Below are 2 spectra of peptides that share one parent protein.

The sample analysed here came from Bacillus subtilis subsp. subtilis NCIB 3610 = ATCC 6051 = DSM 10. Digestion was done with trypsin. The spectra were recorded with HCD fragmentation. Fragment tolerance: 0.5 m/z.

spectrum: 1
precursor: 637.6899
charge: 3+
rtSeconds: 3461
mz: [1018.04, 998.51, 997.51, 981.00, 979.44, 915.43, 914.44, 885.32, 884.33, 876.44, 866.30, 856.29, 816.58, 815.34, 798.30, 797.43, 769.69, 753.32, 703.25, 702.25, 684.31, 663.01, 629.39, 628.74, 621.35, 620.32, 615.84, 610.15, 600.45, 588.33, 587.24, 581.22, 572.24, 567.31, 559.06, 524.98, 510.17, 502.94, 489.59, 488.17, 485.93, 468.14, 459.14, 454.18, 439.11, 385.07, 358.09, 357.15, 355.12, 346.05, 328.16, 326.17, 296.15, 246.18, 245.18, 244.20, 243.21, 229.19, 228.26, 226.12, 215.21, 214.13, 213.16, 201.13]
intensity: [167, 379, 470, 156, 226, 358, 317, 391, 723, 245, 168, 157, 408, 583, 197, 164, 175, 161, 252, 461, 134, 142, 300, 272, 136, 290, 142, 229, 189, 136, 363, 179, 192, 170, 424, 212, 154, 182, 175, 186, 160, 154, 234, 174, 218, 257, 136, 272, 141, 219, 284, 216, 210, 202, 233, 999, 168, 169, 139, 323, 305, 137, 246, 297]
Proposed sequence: AETEKPDLIVLDVMLPK - confident, 99%
Ions assigned:
ion	m/z
y2	244.20
b8	884.33
y7	815.34
b9	997.51
y6	702.25
b5	559.06
b8 isotope	885.32
b9 isotope	998.51
y5	587.24
y2-18	226.12
y8	914.44
b2	201.13
y11(2+)	628.74
y3	357.15
y6 isotope	703.25
b9-18	979.44
y4	488.17
b8-18	866.30
b12(2+)	663.01
y5 isotope	588.33
y6-18	684.31

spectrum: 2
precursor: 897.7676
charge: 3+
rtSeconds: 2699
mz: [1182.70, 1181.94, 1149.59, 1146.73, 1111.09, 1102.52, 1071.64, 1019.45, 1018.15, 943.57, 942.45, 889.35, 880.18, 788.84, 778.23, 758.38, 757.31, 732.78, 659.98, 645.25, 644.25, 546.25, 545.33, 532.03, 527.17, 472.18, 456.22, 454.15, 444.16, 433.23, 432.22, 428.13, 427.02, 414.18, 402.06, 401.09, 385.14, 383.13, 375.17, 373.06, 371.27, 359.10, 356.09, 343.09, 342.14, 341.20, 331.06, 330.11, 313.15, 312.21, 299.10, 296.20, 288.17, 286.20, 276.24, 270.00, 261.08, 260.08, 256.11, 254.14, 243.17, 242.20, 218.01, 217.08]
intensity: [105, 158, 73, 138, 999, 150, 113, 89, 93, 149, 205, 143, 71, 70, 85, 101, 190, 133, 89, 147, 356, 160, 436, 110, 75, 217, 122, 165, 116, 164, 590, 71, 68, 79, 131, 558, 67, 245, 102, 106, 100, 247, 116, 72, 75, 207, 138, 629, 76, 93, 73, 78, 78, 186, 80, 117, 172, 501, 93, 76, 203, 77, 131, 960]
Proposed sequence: SEIAAPSSEMKNDEMEGQIVIGDLK - confident, 99%
Ions assigned:
ion	m/z
b2	217.08
b3	330.11
y4	432.22
b4	401.09
y2	260.08
y5	545.33
y6	644.25
b4-18	383.13
b5	472.18
y9	942.45
y7	757.31
b5-18	454.15
y4 isotope	433.23
y5 isotope	546.25
y22(2+)	1181.94
y9 isotope	943.57
y6 isotope	645.25
b4 isotope	402.06
a5	444.16
y10	1071.64
y3	375.17
y7 isotope	758.38
y4-18	414.18
y2-18	242.20

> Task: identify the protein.
Alkaline phosphatase synthesis transcriptional regulatory protein PhoP (phoP, P13792).

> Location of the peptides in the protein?
AETEKPDLIVLDVMLPK (42-58), SEIAAPSSEMKNDEMEGQIVIGDLK (121-145).

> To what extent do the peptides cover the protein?
Of the 240 residues in the protein, the peptides cover 42, or 18%.